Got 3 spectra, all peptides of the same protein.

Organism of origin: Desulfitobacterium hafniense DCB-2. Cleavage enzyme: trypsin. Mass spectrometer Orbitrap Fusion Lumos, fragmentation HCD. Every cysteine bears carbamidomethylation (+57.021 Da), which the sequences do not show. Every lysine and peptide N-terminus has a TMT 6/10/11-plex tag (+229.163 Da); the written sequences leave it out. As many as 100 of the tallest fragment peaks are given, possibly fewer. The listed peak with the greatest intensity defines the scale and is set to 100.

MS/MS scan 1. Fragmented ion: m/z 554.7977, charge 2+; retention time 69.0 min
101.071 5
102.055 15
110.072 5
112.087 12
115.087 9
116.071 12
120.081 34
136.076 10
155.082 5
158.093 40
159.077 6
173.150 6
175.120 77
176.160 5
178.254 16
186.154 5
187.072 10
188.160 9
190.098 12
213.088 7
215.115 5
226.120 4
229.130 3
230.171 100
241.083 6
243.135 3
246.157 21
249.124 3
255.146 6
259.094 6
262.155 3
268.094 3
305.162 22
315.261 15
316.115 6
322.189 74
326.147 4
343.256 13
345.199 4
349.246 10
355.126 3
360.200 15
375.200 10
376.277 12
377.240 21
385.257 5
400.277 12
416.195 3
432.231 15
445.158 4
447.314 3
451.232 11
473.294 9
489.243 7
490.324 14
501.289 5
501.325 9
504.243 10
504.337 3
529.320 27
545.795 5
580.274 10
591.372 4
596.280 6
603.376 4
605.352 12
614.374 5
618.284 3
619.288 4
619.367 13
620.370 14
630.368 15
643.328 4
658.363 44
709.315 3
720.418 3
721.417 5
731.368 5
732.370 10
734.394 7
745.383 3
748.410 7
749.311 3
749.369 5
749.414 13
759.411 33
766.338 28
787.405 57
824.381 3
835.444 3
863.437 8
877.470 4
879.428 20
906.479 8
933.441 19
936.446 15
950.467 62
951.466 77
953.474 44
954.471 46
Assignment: LFEDEAR
Confidence: firm
Other possibilities: none close
Annotation: 175.120 [y_1]; 246.157 [y_2]; 375.200 [y_3]; 766.338 [y_6]; 343.256 [b_1]; 490.324 [b_2]; 619.367 [b_3]; 734.394 [b_4]; 863.437 [b_5]; 158.093 [y_1-NH3]; 229.130 [y_2-NH3]; 749.311 [y_6-NH3]; 315.261 [a_1]; 591.372 [a_3]; 835.444 [a_5]; 545.795 [p-H2O++]; 316.115 [int DEA]; 445.158 [int EDEA]; 102.055 [E immonium]; 112.087 [R-NH3 immonium]; 120.081 [F immonium]; 230.171 [tag ion]

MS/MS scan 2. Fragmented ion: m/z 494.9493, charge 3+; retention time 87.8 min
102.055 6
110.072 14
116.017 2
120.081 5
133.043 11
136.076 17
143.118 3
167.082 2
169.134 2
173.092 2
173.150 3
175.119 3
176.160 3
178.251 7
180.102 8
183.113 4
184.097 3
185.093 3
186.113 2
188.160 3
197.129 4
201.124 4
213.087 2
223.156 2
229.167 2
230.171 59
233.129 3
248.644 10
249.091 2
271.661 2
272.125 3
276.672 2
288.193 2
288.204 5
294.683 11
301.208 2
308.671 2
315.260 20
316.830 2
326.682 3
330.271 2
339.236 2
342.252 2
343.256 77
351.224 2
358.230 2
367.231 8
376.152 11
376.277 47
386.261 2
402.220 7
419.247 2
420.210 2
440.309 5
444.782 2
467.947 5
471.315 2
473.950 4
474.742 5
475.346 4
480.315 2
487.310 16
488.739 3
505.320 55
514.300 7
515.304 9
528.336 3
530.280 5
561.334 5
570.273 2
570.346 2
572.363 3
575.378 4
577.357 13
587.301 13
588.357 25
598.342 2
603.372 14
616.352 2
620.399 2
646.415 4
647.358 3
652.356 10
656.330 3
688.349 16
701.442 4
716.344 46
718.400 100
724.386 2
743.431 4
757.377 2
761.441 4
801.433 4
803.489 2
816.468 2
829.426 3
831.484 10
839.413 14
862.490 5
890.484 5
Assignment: LPYDLM[Oxidation]EK
Confidence: firm
Other possibilities: none close
Annotation: 376.277 [y_1]; 505.320 [y_2]; 652.356 [y_3]; 326.682 [y_3++]; 343.256 [b_1]; 440.309 [b_2]; 603.372 [b_3]; 718.400 [b_4]; 831.484 [b_5]; 487.310 [y_2-H2O]; 588.357 [y_3-CH4SO]; 294.683 [y_3-CH4SO++]; 701.442 [y_4-CH4SO]; 816.468 [y_5-CH4SO]; 315.260 [a_1]; 575.378 [a_3]; 803.489 [a_5]; 376.152 [int PYD]; 102.055 [E immonium]; 136.076 [Y immonium]; 230.171 [tag ion]

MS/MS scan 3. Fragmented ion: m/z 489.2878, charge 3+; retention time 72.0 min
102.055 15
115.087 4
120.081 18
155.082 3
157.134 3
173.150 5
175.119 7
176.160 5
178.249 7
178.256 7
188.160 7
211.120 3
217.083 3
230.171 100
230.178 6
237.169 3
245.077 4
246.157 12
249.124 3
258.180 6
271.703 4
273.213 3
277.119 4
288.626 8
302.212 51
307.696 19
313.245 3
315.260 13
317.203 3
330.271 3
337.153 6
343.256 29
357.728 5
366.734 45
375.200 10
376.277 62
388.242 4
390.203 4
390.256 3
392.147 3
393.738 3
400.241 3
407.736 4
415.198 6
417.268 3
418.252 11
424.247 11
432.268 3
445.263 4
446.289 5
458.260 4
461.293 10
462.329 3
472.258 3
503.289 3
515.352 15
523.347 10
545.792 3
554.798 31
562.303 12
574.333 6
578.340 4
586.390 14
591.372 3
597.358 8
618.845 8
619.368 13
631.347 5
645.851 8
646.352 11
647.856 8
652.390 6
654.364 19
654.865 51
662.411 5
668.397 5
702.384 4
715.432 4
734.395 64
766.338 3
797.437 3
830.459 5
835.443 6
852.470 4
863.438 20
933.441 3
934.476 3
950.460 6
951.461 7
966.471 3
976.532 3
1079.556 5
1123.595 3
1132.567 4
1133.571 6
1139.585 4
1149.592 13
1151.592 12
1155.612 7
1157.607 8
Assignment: LFEDEARK
Confidence: firm
Other possibilities: none close
Annotation: 376.277 [y_1]; 302.212 [y_3++]; 366.734 [y_4++]; 424.247 [y_5++]; 976.532 [y_6]; 1123.595 [y_7]; 562.303 [y_7++]; 343.256 [b_1]; 619.368 [b_3]; 734.395 [b_4]; 863.438 [b_5]; 934.476 [b_6]; 545.792 [b_7++]; 515.352 [y_2-NH3]; 258.180 [y_2-NH3++]; 586.390 [y_3-NH3]; 715.432 [y_4-NH3]; 357.728 [y_4-H2O++]; 830.459 [y_5-NH3]; 315.260 [a_1]; 462.329 [a_2]; 591.372 [a_3]; 835.443 [a_5]; 392.147 [int FED]; 102.055 [E immonium]; 120.081 [F immonium]; 230.171 [tag ion]

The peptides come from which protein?
GMP synthase [glutamine-hydrolyzing] (guaA, B8FNW7).

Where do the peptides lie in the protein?
LFEDEAR (306-312), LFEDEARK (306-313), LPYDLMEK (473-480).

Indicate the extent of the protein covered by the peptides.
That is 16 of 510 residues, so 3%.